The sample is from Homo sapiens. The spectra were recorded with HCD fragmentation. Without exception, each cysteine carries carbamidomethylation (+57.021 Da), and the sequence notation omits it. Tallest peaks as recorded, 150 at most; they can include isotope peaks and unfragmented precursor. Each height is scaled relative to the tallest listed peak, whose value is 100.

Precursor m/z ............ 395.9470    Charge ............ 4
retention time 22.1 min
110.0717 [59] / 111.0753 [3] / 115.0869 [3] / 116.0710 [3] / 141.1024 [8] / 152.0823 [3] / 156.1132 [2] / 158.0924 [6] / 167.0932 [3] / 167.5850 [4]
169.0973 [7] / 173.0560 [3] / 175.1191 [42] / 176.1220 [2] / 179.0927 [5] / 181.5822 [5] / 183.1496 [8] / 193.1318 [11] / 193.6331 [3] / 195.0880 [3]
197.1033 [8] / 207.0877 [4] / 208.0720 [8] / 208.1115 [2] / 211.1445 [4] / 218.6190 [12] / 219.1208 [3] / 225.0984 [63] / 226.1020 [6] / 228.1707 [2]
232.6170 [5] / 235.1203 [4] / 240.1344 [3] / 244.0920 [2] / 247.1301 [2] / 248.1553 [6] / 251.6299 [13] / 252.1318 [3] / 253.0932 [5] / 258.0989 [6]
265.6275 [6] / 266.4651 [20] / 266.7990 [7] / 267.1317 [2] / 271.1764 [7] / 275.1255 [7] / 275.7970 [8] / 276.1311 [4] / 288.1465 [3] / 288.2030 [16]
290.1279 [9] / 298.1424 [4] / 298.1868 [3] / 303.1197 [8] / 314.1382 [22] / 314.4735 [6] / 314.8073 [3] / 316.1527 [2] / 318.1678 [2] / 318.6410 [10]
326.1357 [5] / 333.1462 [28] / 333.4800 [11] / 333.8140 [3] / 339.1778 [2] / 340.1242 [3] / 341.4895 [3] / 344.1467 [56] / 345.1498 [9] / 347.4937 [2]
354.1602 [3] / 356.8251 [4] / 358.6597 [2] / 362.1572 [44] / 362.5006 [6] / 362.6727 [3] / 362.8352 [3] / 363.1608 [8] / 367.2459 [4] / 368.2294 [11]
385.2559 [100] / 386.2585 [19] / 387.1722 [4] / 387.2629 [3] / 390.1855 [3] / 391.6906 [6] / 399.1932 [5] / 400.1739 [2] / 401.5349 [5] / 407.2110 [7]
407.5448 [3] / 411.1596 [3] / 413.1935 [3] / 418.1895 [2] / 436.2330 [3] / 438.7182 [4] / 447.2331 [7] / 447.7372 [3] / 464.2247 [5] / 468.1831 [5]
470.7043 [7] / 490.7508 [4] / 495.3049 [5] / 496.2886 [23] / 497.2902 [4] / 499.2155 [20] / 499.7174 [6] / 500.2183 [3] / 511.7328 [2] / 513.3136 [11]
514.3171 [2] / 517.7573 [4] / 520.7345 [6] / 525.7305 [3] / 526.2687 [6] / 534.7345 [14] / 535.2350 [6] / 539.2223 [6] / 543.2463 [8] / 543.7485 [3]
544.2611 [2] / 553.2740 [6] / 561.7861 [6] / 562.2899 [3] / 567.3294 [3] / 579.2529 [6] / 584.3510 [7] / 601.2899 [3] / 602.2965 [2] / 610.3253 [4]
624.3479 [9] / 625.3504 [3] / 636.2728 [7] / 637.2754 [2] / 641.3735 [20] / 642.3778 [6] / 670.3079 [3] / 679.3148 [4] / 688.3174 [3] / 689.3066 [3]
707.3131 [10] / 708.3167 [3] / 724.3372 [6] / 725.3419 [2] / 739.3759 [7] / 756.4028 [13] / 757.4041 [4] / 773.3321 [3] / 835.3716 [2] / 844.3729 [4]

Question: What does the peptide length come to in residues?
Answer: Number of residues: 15.

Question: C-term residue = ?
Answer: That is arginine (R).

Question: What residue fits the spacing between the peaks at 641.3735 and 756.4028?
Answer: The gap amounts to 115.0293; the matching residue is aspartate (D) at residue mass 115.0269.

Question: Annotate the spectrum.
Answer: 175.1191 (y1+) | 288.2030 (y2+) | 385.2559 (y3+) | 193.1318 (y3++) | 513.3136 (y4+) | 584.3510 (y5+) | 641.3735 (y6+) | 756.4028 (y7+) | 447.2331 (y8++) | 490.7508 (y9++) | 526.2687 (y10++) | 561.7861 (y11++) | 407.2110 (y12+++) | 225.0984 (b2+) | 362.1572 (b3+) | 181.5822 (b3++) | 265.6275 (b5++) | 601.2899 (b6+) | 688.3174 (b7+) | 413.1935 (b8++) | 275.7970 (b8+++) | 470.7043 (b9++) | 314.1382 (b9+++) | 499.2155 (b10++) | 333.1462 (b10+++) | 534.7345 (b11++) | 356.8251 (b11+++) | 158.0924 (y1-NH3+) | 271.1764 (y2-NH3+) | 367.2459 (y3-H2O+) | 368.2294 (y3-NH3+) | 495.3049 (y4-H2O+) | 496.2886 (y4-NH3+) | 567.3294 (y5-NH3+) | 624.3479 (y6-NH3+) | 739.3759 (y7-NH3+) | 438.7182 (y8-NH3++) | 517.7573 (y10-NH3++) | 553.2740 (y11-NH3++) | 207.0877 (b2-H2O+) | 344.1467 (b3-H2O+) | 670.3079 (b7-H2O+) | 525.7305 (b11-H2O++) | 197.1033 (a2+) | 391.6906 (prec-NH3++++) | 141.1024 (int(PA-CO)) | 169.0973 (int(PA)) | 173.0560 (int(DG)) | 183.1496 (int(PL-CO)) | 211.1445 (int(PL)) | 235.1203 (int(HP)) | 240.1344 (int(PAA)) | 244.0920 (int(DGA)) | 247.1301 (int(HH-CO)) | 253.0932 (int(HD)) | 275.1255 (int(HH)) | 340.1242 (int(SHD)) | 411.1596 (int(ASHD)) | 464.2247 (int(PAASH)) | 579.2529 (int(PAASHD)) | 110.0717 (immonium H) | 111.0753 (immonium H iso1) | 176.1220 (y1+ iso1) | 193.6331 (y3++ iso1) | 226.1020 (b2+ iso1) | 276.1311 (b8+++ iso1) | 314.4735 (b9+++ iso1) | 314.8073 (b9+++ iso2) | 333.4800 (b10+++ iso1) | 333.8140 (b10+++ iso2) | 345.1498 (b3-H2O+ iso1) | 386.2585 (y3+ iso1) | 387.2629 (y3+ iso2) | 407.5448 (y12+++ iso1) | 447.7372 (y8++ iso1) | 497.2902 (y4-NH3+ iso1) | 499.7174 (b10++ iso1) | 500.2183 (b10++ iso2) | 514.3171 (y4+ iso1) | 535.2350 (b11++ iso1) | 562.2899 (y11++ iso1) | 625.3504 (y6-NH3+ iso1) | 642.3778 (y6+ iso1) | 757.4041 (y7+ iso1)

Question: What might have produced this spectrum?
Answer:
* SHHPAASHDGAQPLR | 0.99

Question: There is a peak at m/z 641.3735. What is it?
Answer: For m/z 641.3735, the assignment is y6+: the last 6 residues (GAQPLR), charge 1+.

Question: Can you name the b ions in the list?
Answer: b2, b3, b5, b6, b7, b8, b9, b10 and b11.

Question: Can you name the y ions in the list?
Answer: y1, y2, y3, y4, y5, y6, y7, y8, y9, y10, y11 and y12.

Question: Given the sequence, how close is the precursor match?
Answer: Calculation gives m/z 395.9474, hence an error of -0.9 ppm.